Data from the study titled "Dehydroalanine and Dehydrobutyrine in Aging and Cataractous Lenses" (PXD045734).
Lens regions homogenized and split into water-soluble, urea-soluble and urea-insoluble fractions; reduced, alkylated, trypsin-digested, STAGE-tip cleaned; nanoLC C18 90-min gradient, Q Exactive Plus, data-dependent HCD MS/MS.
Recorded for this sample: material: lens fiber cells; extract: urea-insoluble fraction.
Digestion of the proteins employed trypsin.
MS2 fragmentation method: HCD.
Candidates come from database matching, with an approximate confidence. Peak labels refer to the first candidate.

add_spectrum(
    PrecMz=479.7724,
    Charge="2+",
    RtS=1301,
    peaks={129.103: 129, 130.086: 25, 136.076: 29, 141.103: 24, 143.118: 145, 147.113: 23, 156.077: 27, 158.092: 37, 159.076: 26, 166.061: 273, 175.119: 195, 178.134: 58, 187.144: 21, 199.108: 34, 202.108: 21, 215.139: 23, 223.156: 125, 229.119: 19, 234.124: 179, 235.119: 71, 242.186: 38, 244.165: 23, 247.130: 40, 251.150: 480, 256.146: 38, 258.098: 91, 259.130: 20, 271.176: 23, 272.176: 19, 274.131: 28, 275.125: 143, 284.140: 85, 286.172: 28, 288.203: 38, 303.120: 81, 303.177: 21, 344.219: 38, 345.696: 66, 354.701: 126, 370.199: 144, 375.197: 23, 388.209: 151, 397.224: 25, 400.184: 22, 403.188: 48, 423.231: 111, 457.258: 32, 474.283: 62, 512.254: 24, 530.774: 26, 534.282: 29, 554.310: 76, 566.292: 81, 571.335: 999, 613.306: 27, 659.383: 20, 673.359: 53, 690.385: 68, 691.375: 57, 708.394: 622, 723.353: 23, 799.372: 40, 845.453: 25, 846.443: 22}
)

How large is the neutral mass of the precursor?
The expression (m/z − 1.00728) × 2 evaluates to 957.530 Da.

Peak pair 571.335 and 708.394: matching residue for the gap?
The gap is 137.059, which matches histidine (H), residue mass 137.059.

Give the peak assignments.
571.34 is y4, 708.39 is y5, 251.15 is b2, 175.12 is y1, 388.21 is b3, 370.20 is b3-H2O, 275.13 is int. HH, 354.70 is y5++, 223.16 is a2, 423.23 is y6++, 284.14 is int. PW, 554.31 is y4-NH3, 235.12 is int. HP, 474.28 is y3, 691.38 is y5-NH3, 247.13 is int. HH-CO, 256.15 is int. PW-CO, 288.20 is y2, 158.09 is y1-NH3, 457.26 is y3-NH3, 534.28 is int. HPWI, 286.17 is y4++, 845.45 is y6, 397.22 is int. PWI, 271.18 is y2-NH3

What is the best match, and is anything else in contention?
IHHPWIR [very high]

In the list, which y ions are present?
y1, y2, y3, y4, y5 and y6.

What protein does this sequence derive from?
Alpha-crystallin B chain (CRYAB, P02511), residues 5 to 11.

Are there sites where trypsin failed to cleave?
Missed sites: 0.